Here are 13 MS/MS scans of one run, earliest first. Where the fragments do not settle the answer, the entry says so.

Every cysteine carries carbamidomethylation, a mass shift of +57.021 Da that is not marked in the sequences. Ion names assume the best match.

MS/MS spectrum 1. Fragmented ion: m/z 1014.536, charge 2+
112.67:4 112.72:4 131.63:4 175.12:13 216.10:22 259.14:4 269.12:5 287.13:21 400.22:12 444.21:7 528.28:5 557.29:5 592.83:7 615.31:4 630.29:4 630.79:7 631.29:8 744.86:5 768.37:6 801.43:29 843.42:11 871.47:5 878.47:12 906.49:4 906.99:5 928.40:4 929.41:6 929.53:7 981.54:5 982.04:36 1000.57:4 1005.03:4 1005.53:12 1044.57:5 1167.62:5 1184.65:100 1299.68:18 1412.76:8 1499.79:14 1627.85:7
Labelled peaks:
175.12 → y1 +R
801.43 → y6
929.53 → y7 +K
1000.57 → y8 +A
1184.65 → y10 +PS
592.83 → y10++
1299.68 → y11 +D
1412.76 → y12 +L
1499.79 → y13 +S
1627.85 → y14 +Q
906.49 → y16++ +AL
216.10 → b2 +NT
287.13 → b3 +A
400.22 → b4 +L
528.28 → b5 +Q
615.31 → b6 +S
843.42 → b8 +LD
1167.62 → y10-NH3
269.12 → b3-H2O
259.14 → a3
1005.03 → prec-H2O++
1005.53 → prec-NH3++
444.21 → int QSLD
906.99 → y16++ M+1
Sequence: NTALQSLDPSAKPSQWKR at M+1
Probability: 99%
Bond coverage: 11 of 17

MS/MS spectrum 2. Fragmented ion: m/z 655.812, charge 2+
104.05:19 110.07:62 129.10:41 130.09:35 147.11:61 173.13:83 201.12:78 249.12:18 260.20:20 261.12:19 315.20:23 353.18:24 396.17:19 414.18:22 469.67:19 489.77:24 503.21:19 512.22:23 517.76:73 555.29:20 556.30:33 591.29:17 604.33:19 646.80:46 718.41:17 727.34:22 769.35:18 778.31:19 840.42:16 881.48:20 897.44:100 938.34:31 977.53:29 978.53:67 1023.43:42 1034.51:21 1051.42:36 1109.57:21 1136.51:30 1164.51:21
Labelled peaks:
147.11 → y1 +K
260.20 → y2 +I
727.34 → y6
840.42 → y7 +L
897.44 → y8 +G
1034.51 → y9 +H
517.76 → y9++
591.29 → y10++ +F
414.18 → b3 +EFH
778.31 → b7
938.34 → b8 +C
469.67 → b8++
1051.42 → b9 +I
1164.51 → b10 +I
129.10 → y1-H2O
130.09 → y1-NH3
396.17 → b3-H2O
249.12 → a2
1023.43 → a9
1136.51 → a10
646.80 → prec-H2O++
110.07 → H immonium
Sequence: EFHGLGDCIIK and a sodium ion in place of a proton (+21.982 Da), position not fixed by the fragments
Probability: 90%

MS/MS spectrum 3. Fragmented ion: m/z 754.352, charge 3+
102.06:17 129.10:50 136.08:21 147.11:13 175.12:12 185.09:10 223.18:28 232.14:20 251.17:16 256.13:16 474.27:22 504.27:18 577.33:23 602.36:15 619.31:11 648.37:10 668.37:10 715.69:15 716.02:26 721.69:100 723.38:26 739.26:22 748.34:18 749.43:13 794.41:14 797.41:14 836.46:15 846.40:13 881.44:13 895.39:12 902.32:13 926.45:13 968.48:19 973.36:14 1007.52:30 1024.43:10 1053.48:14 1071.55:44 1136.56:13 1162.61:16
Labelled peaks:
175.12 → y1 +R
232.14 → y2 +G
474.27 → y4 +LE
602.36 → y5 +K
749.43 → y6 +F
836.46 → y7 +S
1007.52 → y9 +GN
504.27 → y9++
1136.56 → y10 +E
619.31 → y11++ +T
895.39 → b7
1024.43 → b8 +E
668.37 → b6-H3PO4
797.41 → b7-H3PO4
926.45 → b8-H3PO4
721.69 → prec-H3PO4+++
102.06 → E immonium
Sequence: RLS[Phospho]ETVEETEGNSFKLEGR
Probability: 75%
Not ruled out: RLSET[Phospho]VEETEGNSFKLEGR [15%]
Localization is not certain.

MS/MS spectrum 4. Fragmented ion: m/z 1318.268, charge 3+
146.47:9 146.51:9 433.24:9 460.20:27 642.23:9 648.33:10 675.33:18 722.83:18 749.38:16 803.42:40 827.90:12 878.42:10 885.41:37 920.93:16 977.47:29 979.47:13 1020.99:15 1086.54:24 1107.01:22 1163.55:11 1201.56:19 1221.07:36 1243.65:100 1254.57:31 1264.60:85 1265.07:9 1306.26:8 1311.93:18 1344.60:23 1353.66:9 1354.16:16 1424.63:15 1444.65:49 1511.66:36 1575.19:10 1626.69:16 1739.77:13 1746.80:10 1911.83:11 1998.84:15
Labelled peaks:
433.24 → y4
648.33 → y6 +SQ
749.38 → y7 +T
878.42 → y8 +E
979.47 → y9 +T
1264.60 → y12 +PST
1424.63 → y13 +C
1511.66 → y14 +S
1626.69 → y15 +D
1739.77 → y16 +L
1911.83 → y18 +GD
1998.84 → y19 +S
1254.57 → y24++
1575.19 → y30++
1746.80 → y33++ +SKK
460.20 → b4
675.33 → b6 +SK
803.42 → b7 +K
1086.54 → b10 +PAD
1201.56 → b11 +D
1444.65 → b13 +QD
722.83 → b13++
827.90 → b15++ +PI
885.41 → b16++ +D
920.93 → b17++ +A
977.47 → b18++ +L
1020.99 → b19++ +S
1107.01 → b21++ +GD
1163.55 → b22++ +L
1221.07 → b23++ +D
1344.60 → b25++ +SC
1311.93 → prec-H2O+++
642.23 → int PADDQD
Sequence: KSEDSKKPADDQDPIDALSGDLDSCPSTTETSQNTAK at M+1
Probability: 99%
Bond coverage: 21 of 36

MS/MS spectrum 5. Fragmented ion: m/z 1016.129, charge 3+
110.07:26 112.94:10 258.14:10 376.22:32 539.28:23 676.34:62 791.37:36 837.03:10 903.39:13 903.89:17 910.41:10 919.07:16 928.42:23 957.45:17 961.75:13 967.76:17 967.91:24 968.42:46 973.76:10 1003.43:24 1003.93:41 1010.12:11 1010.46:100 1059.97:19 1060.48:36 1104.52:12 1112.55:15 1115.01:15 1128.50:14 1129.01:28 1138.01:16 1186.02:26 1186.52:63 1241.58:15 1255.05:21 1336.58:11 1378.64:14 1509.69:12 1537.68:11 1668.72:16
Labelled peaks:
376.22 → y3 +TQK
539.28 → y4 +Y
676.34 → y5 +H
791.37 → y6 +N[Deamidated]
928.42 → y7 +H
1112.55 → y9 +AL
1241.58 → y10 +E
1378.64 → y11 +H
1509.69 → y12 +M
957.45 → b8
1104.52 → b9 +F
1537.68 → b13
1668.72 → b14 +M
903.39 → b15++ +H
967.91 → b16++ +E
1003.43 → b17++ +A
1059.97 → b18++ +L
1128.50 → b19++ +H
1186.02 → b20++ +N[Deamidated]
258.14 → y2-NH3
910.41 → y7-H2O
1010.12 → prec-H2O+++
1010.46 → prec-NH3+++
110.07 → H immonium
903.89 → b15++ M+1
968.42 → b16++ M+1
1003.93 → b17++ M+1
1060.48 → b18++ M+1
1129.01 → b19++ M+1
1186.52 → b20++ M+1
Sequence: SRWQEGNVFSCSVMHEALHN[Deamidated]HYTQK
Probability: 99%
Bond coverage: 12 of 24

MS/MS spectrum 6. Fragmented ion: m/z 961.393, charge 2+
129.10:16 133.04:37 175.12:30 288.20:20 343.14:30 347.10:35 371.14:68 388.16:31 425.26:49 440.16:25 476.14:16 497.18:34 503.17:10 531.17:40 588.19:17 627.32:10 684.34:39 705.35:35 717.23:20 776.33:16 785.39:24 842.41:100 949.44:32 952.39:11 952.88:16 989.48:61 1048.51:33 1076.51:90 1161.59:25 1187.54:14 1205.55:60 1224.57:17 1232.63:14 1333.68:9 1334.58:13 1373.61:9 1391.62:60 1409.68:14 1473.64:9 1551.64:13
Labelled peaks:
175.12 → y1 +R
288.20 → y2 +L
425.26 → y3 +H
627.32 → y5 +SD
684.34 → y6 +G
785.39 → y7 +T
842.41 → y8 +G
989.48 → y9 +F
1076.51 → y10 +S
1205.55 → y11 +E
1391.62 → y13 +GE
1551.64 → y14 +C
776.33 → y14++
371.14 → b3 +CN[Ammonia-loss]L
531.17 → b4 +C
588.19 → b5 +G
717.23 → b6 +E
1187.54 → y11-H2O
1373.61 → y13-H2O
133.04 → a1
343.14 → a3
503.17 → a4
952.39 → prec-H2O++
952.88 → prec-NH3++
347.10 → int CGE
476.14 → int CGEE
Sequence: CN[Ammonia-loss]LCGEESFGTGSDHLR
Probability: 75%

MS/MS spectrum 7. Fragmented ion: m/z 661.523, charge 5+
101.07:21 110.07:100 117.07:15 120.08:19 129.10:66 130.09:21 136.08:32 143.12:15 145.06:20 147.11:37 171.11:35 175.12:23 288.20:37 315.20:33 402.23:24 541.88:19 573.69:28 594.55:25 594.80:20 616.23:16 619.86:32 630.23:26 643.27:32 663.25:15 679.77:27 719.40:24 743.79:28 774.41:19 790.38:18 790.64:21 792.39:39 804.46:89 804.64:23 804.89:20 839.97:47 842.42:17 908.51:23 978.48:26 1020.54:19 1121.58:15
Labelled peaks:
147.11 → y1 +K
315.20 → y3 +PA
402.23 → y4 +S
619.86 → y11++
719.40 → y13++ +AQ
804.46 → y15++ +GL
839.97 → y16++ +A
908.51 → y17++ +H
145.06 → b2 +SG
663.25 → b6
573.69 → b9++ +YCC
630.23 → b10++ +I
679.77 → b11++ +V
743.79 → b12++ +Q
541.88 → b13+++ +H
129.10 → y1-H2O
130.09 → y1-NH3
117.07 → a2
143.12 → int GL-CO
171.11 → int GL
101.07 → Q immonium
110.07 → H immonium
136.08 → Y immonium
Sequence: SGDEHHYCCIVQHAGLAQPLRVELESPAK at M+2
Probability: 90%
Bond coverage: 13 of 28

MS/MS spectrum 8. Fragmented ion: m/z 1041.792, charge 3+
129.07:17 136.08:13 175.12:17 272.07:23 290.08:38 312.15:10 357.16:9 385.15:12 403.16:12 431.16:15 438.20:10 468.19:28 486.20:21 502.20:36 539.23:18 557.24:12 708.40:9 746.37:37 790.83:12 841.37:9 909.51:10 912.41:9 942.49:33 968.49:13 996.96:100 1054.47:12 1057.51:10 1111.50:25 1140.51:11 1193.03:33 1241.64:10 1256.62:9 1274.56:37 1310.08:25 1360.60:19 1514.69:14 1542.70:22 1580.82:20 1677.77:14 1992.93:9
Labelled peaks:
175.12 → y1 +R
708.40 → y5
968.49 → y7 +ME
1256.62 → y9 +CK
1514.69 → y11 +EE
1677.77 → y12 +Y
1992.93 → y15 +PAF
996.96 → y15++
1054.47 → y16++ +D
1111.50 → y17++ +N
1193.03 → y18++ +Y
1274.56 → y19++ +Y
1310.08 → y20++ +A
1360.60 → y21++ +T
290.08 → b2 +EC
403.16 → b3 +L
272.07 → b2-H2O
385.15 → b3-H2O
486.20 → b4-H2O
557.24 → b5-H2O
136.08 → Y immonium
Sequence: ECLTAYYNDPAFYEECKMEYLKER at M+1
Probability: 99%
Bond coverage: 14 of 23

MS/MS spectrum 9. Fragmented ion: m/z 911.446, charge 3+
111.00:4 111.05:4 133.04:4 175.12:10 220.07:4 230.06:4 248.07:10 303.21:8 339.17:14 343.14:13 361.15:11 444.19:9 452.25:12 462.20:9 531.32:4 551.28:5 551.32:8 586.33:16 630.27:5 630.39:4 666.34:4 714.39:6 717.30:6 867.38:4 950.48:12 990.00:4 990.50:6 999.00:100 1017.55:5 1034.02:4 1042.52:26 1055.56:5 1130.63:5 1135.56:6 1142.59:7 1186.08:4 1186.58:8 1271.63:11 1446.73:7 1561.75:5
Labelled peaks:
175.12 → y1 +R
303.21 → y2 +K
531.32 → y4 +VE
630.39 → y5 +V
1017.55 → y8 +SHY
1130.63 → y9 +I
1446.73 → y13
1561.75 → y14 +D
950.48 → y17++ +PLQ
999.00 → y18++ +P
1135.56 → y20++ +WS
1186.08 → y21++ +T
248.07 → b2 +CS
361.15 → b3 +L
462.20 → b4 +T
990.00 → y18-H2O++
990.50 → y18-NH3++
230.06 → b2-H2O
343.14 → b3-H2O
444.19 → b4-H2O
630.27 → b5-H2O
717.30 → b6-H2O
133.04 → a1
220.07 → a2
551.28 → int PPLQD
1186.58 → y21++ M+1
Sequence: CSLTWSPPLQDGGSDISHYVVEKR at M+1
Probability: 99%
Bond coverage: 13 of 23

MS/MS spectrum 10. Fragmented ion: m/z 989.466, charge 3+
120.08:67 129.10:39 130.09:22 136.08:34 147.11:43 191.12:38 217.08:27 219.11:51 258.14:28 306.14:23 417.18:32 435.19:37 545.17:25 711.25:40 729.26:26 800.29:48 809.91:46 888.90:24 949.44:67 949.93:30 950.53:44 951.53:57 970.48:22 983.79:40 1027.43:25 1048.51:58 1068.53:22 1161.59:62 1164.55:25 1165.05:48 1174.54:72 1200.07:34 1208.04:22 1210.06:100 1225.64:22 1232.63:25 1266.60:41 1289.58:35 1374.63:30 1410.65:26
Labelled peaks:
147.11 → y1 +K
1068.53 → y9
970.48 → y18++
1174.54 → y22++
1210.06 → y23++ +A
1266.60 → y24++ +I
1374.63 → y26++ +SE
219.11 → b2 +FA
306.14 → b3 +S
435.19 → b4 +E
1027.43 → b10
949.93 → b19++
1208.04 → b24++
1289.58 → b25++ +Y
1410.65 → b27++ +IE
129.10 → y1-H2O
130.09 → y1-NH3
258.14 → y2-H2O
417.18 → b4-H2O
191.12 → a2
983.79 → prec-NH3+++
217.08 → int SE
120.08 → F immonium
136.08 → Y immonium
Sequence: FASEIAGVDDLGTTGRGNDMQVGTYIEK plus a sodium ion in place of a proton (+21.982 Da), site not determined
Probability: 40%

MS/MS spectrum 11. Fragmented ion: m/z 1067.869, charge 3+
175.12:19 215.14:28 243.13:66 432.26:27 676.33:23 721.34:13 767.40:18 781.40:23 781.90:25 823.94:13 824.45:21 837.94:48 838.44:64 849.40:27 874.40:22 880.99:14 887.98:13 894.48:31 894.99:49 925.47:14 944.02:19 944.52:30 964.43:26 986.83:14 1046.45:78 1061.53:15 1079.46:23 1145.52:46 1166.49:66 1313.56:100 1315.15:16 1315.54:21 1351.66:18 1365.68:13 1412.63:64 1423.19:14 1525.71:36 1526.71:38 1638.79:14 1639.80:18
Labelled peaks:
175.12 → y1 +R
432.26 → y3 +KE
721.34 → y6 +SSD
849.40 → y7 +Q
964.43 → y8 +D
1079.46 → y9 +D
1166.49 → y10 +S
1313.56 → y11 +F
1412.63 → y12 +V
1525.71 → y13 +I
1638.79 → y14 +L
243.13 → b2 +LE
1351.66 → b12
676.33 → b12++
781.40 → b14++ +PL
837.94 → b15++ +L
894.48 → b16++ +I
944.02 → b17++ +V
215.14 → a2
1061.53 → prec-NH3+++
781.90 → b14++ M+1
838.44 → b15++ M+1
894.99 → b16++ M+1
944.52 → b17++ M+1
1526.71 → y13 M+1
1639.80 → y14 M+1
Sequence: LEIDTSAQNKHNPLLIVFSDDQSSDKER at M+2
Probability: 90%
Bond coverage: 13 of 27

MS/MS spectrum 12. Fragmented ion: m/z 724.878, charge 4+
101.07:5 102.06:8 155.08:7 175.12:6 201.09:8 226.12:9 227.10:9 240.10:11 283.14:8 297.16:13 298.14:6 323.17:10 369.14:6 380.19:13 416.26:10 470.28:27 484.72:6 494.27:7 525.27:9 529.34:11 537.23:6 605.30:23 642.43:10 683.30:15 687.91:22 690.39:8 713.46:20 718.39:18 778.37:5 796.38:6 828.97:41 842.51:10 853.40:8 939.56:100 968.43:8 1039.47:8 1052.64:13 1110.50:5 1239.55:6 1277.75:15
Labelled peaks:
175.12 → y1 +R
416.26 → y3 +LQ
529.34 → y4 +L
642.43 → y5 +L
713.46 → y6 +A
842.51 → y7 +E
939.56 → y8 +P
470.28 → y8++
1052.64 → y9 +L
1277.75 → y11 +PQ
687.91 → y12++ +P
828.97 → y16++
683.30 → b6
796.38 → b7 +L
968.43 → b9 +N[Deamidated]G
1039.47 → b10 +A
1110.50 → b11 +A
1239.55 → b12 +E
240.10 → b2-H2O
369.14 → b3-H2O
537.23 → b5-H2O
778.37 → b7-H2O
102.06 → a1
155.08 → int PG
201.09 → int AE
226.12 → int PQ
227.10 → int EP
283.14 → int PGAG
297.16 → int PAQ
298.14 → int EPA
323.17 → int PPQ
380.19 → int GPPQ
525.27 → int PAQLN[Deamidated]
101.07 → Q immonium
Sequence: EQEPAQLN[Deamidated]GAAEPGAGPPQLPEALLLQR at M+1
Probability: 90%
Bond coverage: 16 of 27

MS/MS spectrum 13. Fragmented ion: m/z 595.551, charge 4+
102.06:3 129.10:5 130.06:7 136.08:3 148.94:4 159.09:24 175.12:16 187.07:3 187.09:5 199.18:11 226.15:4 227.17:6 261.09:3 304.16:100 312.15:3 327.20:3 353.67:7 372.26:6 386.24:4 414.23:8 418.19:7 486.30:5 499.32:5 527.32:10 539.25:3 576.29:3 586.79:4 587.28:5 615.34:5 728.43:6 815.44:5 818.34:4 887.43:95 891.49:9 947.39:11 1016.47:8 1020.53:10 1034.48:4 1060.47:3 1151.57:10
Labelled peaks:
372.26 → y3 +PKK
486.30 → y4 +N
615.34 → y5 +E
728.43 → y6 +L
891.49 → y7 +Y
1020.53 → y8 +E
1151.57 → y9 +M
576.29 → y9++
414.23 → b4
527.32 → b5 +I
129.10 → y1-H2O
386.24 → a4
499.32 → a5
102.06 → E immonium
136.08 → Y immonium
159.09 → W immonium
Sequence: N[Deamidated]KGIIWGEDTLMEYLENPKK
Probability: 85%
Bond coverage: 9 of 19

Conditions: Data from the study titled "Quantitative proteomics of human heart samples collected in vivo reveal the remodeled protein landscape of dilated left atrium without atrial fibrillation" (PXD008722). The sample originates from Homo sapiens. Experimental condition: material: right atrium biopsy; clinical group: mitral valve regurgitation; fraction: 12. Digestion of the proteins employed trypsin. MS instrument: Q Exactive | fragmentation: HCD.